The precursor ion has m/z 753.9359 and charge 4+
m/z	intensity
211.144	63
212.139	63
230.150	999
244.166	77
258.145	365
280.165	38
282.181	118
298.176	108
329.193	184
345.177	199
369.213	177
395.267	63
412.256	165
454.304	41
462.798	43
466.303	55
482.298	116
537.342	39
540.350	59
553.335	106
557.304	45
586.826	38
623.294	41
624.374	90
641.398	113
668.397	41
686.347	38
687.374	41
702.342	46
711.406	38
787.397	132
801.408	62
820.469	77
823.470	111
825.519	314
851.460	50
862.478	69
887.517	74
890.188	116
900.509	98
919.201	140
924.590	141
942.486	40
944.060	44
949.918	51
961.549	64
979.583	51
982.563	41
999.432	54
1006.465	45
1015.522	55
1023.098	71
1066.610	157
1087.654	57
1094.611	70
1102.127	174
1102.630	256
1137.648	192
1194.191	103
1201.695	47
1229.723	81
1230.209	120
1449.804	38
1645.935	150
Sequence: (cam)-TVSPLALAASSAIKPVTFNYVALTKPAPK, probability 0.50 or something unlisted, probability 0.50
Measured neutral mass: 3011.714 Da
Labelled peaks: 211.14 PL internal, 230.15 a2, 244.17 y2, 258.15 b2, 282.18 PLA internal, 298.18 y3-NH3, 345.18 b3, 369.21 SPLA internal, 395.27 PLAL internal, 412.26 y4, 462.80 y9²⁺, 466.30 PLALA internal, 537.34 PLALAA internal, 540.35 y5, 624.37 y6-NH3, 641.40 y6, 711.41 y20³⁺, 823.47 y15²⁺, 825.52 y8, 887.52 y16²⁺, 890.19 y26³⁺, 919.20 y27³⁺, 924.59 y9, 944.06 y17²⁺, 979.58 y18²⁺, 1023.10 y19²⁺, 1066.61 y20²⁺, 1087.65 y10, 1094.61 b21²⁺, 1102.13 y21²⁺, 1102.63 y21²⁺ M+1, 1137.65 y22²⁺, 1194.19 y23²⁺, 1201.70 y11, 1449.80 y13, 1645.94 y15

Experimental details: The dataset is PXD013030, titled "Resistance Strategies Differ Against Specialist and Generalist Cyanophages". Conditions of this sample: organism: Synechococcus; treatment: cyanophage infection. Peptides were produced with trypsin as the protease. Instrument: Q Exactive, HCD.